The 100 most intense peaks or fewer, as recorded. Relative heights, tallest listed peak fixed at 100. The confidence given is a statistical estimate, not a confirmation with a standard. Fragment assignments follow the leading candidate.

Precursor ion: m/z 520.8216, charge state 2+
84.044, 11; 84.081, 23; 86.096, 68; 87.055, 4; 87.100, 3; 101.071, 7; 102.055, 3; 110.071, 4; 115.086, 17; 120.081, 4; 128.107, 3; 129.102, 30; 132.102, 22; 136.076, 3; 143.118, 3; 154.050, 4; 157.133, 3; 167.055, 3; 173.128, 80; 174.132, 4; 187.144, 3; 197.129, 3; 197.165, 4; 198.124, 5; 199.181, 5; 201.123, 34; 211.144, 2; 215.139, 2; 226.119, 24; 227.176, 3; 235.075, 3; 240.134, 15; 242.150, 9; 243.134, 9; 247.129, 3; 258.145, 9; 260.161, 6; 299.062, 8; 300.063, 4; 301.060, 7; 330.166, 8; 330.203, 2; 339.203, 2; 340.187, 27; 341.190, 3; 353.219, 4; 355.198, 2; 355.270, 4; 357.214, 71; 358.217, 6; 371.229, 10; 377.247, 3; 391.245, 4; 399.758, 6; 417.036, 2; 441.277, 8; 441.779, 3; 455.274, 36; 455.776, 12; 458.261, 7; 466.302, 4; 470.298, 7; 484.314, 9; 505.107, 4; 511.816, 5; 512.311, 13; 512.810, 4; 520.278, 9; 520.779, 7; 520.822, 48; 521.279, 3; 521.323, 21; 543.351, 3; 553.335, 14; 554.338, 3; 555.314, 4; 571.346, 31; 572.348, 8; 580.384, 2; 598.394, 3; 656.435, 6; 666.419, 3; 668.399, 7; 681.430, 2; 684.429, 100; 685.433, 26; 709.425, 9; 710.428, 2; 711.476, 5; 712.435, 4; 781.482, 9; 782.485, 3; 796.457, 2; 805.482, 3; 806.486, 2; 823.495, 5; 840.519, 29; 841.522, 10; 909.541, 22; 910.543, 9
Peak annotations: y1 +L 132.10, y2 +Q 260.16, y3 +P 357.21, y4 +L 470.30, y6 +KI 711.48, y7 +E 840.52, b2 +SL 201.12, b3 +E 330.17, b4 +K 458.26, b5 +I 571.35, b6 +L 684.43, b7 +P 781.48, b7++ 391.25, b8 +Q 909.54, b8++ 455.27, y2-H2O 242.15, y2-NH3 243.13, y3-H2O 339.20, y3-NH3 340.19, y7-NH3 823.50, b5-H2O 553.34, b6-H2O 666.42, a2 173.13, a5 543.35, a6 656.44, precursor-H2O++ 511.82, precursor-NH3++ 512.31, precursor++ 520.82, internal PQ-CO 198.12, internal IL-CO 199.18, internal LP 211.14, internal PQ 226.12, internal IL 227.18, internal EK-H2O 240.13, internal EK 258.15, internal LEK-H2O 353.22, internal KIL 355.27, internal LEK 371.23, internal LEKI 484.31, Imm-E-H2O 84.04, Imm-K-NH3 84.08, Imm-L/I 86.10, Imm-Q 101.07, Imm-E 102.06, Imm-L/I M+1 87.10, a2 M+1 174.13, y3-NH3 M+1 341.19, y3 M+1 358.22, b8++ M+1 455.78, precursor-NH3++ M+1 512.81, precursor++ M+1 521.32, b5-H2O M+1 554.34, b5 M+1 572.35, b6 M+1 685.43, b7 M+1 782.49, y7 M+1 841.52, b8 M+1 910.54
Peptide call: SLEKILPQL
Estimated confidence: near certain, 99%
Elemental formula: C48H85N11O14
Monoisotopic mass: 1039.6277 Da
Precursor error: +0.9 ppm
Bonds covered: 7 of 8
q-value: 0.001
Source protein: Interferon-induced protein with tetratricopeptide repeats 3 (IFIT3, O14879)
Observed mass: 1039.629 Da

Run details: The sample is from Homo sapiens. No protease was added before measurement. Acquisition details: instrument Orbitrap Fusion, fragmentation HCD.